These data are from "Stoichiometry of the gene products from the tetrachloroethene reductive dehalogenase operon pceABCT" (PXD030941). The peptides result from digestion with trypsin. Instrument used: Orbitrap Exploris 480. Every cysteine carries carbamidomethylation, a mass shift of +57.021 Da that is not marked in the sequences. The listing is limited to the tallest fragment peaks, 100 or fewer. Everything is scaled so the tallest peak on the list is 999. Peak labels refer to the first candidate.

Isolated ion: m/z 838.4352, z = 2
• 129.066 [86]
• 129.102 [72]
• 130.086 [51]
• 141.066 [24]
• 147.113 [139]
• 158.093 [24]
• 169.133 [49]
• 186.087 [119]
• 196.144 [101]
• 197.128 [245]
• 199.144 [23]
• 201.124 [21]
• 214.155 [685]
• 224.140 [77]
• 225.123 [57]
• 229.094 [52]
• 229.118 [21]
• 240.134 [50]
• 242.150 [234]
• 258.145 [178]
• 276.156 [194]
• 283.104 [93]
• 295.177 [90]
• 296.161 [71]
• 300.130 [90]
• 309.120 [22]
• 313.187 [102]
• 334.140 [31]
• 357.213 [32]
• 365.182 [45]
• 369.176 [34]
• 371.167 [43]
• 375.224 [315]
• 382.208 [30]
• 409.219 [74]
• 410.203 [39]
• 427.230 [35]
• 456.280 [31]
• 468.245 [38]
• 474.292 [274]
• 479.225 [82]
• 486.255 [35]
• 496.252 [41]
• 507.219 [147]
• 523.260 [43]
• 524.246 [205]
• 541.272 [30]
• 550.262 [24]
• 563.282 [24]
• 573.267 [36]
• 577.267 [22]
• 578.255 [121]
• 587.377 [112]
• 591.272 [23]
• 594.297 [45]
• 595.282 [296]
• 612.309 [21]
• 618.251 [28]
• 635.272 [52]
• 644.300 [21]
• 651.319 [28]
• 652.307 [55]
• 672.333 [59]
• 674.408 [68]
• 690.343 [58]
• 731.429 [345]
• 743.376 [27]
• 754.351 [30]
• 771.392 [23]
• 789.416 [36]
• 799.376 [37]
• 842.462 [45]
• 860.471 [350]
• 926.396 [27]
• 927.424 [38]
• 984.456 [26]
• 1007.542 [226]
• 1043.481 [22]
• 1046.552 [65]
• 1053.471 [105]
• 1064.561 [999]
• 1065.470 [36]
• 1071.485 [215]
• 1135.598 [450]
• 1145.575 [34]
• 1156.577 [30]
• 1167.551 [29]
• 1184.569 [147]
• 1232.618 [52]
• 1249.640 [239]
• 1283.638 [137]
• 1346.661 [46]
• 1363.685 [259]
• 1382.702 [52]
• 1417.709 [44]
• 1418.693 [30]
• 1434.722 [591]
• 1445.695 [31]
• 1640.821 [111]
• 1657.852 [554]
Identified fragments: 147.113 y1 +K; 276.156 y2 +E; 375.224 y3 +V; 474.292 y4 +V; 587.377 y5 +I; 674.408 y6 +S; 731.429 y7 +G; 860.471 y8 +E; 1007.542 y9 +F; 1064.561 y10 +G; 1135.598 y11 +A; 1249.640 y12 +N; 1363.685 y13 +N; 1434.722 y14 +A; 242.150 b2 +QI; 313.187 b3 +A; 427.230 b4 +N; 541.272 b5 +N; 612.309 b6 +A; 129.102 y1-H2O; 130.086 y1-NH3; 258.145 y2-H2O; 357.213 y3-H2O; 456.280 y4-H2O; 842.462 y8-H2O; 1046.552 y10-H2O; 1232.618 y12-NH3; 1346.661 y13-NH3; 224.140 b2-H2O; 225.123 b2-NH3; 295.177 b3-H2O; 296.161 b3-NH3; 409.219 b4-H2O; 410.203 b4-NH3; 523.260 b5-H2O; 524.246 b5-NH3; 594.297 b6-H2O; 595.282 b6-NH3; 651.319 b7-H2O; 652.307 b7-NH3; 799.376 b8-NH3; 927.424 b9-H2O; 984.456 b10-H2O; 1071.485 b11-H2O; 1184.569 b12-H2O; 1283.638 b13-H2O; 1382.702 b14-H2O; 214.155 a2; 129.066 internal AG; 158.093 internal AN-CO; 186.087 internal AN; 199.144 internal VV; 201.124 internal SI; 229.094 internal NN; 229.118 internal VE; 300.130 internal ANN; 334.140 internal GFE; 371.167 internal ANNA
Assignment: QIANNAGFEGSIVVEK
Confidence in the match: very high, 99%
Modified residues: none | Elemental formula: C73H118N20O25 | Monoisotopic mass: 1674.8577 Da | Precursor error: -1.1 ppm | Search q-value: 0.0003